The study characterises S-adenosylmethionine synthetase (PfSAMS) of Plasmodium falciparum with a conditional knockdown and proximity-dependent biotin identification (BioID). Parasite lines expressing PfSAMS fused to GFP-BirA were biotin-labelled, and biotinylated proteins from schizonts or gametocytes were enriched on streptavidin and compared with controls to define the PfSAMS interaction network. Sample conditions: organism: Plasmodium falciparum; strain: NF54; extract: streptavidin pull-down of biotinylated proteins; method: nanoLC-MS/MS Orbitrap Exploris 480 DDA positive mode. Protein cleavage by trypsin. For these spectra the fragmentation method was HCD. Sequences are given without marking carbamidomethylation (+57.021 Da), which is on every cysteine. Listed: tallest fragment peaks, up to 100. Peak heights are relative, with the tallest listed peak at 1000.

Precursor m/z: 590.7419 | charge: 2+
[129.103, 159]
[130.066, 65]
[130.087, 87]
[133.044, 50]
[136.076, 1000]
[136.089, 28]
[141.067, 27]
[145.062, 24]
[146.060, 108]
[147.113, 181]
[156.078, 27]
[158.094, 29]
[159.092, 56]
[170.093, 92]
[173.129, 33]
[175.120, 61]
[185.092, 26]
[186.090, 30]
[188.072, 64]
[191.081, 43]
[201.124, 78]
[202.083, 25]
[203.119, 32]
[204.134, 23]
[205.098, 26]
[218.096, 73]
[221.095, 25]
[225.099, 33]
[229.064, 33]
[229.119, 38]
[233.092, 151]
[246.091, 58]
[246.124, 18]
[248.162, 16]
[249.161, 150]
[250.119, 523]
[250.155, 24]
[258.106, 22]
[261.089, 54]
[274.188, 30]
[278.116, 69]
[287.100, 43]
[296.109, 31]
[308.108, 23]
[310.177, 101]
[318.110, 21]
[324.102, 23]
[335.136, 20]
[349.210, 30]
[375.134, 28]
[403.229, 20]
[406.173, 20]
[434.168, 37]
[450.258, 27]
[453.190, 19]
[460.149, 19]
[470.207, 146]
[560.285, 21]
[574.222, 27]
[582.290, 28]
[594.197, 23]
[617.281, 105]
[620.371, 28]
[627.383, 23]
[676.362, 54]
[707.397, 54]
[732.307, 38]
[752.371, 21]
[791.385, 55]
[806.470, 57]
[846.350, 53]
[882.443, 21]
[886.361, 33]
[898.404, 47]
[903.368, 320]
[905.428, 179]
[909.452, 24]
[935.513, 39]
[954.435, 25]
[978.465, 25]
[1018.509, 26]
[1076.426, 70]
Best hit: NYGNDFCYK
Assignment confidence: confident, 99%
Other candidates: n/a
Modified residues: only the fixed ones; Elemental formula: C52H69N13O17S; Theoretical neutral mass: 1179.4655 Da; Mass error: +3.2 ppm; Intensity explained: 54%; Bond coverage: 7 of 8; Order taken from the database: N1-Y2
Fragment ions:
- y1-H2O+, 129.103
- y1-NH3+, 130.087
- imm(C(cam)), 133.044
- imm(Y), 136.076
- y1+, 147.113
- a2+, 250.119
- b2-NH3+, 261.089
- b2+, 278.116
- internal-GND, 287.100
- internal-CY-CO, 296.109
- internal-FC, 308.108
- y2+, 310.177
- b3-NH3+, 318.110
- internal-CY, 324.102
- b3+, 335.136
- internal-GNDF, 434.168
- y3+, 470.207
- y4+, 617.281
- y5+, 732.307
- y6+, 846.350
- y7+, 903.368
Probable co-eluting peptide: NMEVSVATTTK (2+, m/z 590.80): b2+ 246.091, y2+ 248.162, y3+ 349.210, b3+ 375.134, y4+ 450.258, y7+ 707.397, y8+ 806.470, y9+ 935.513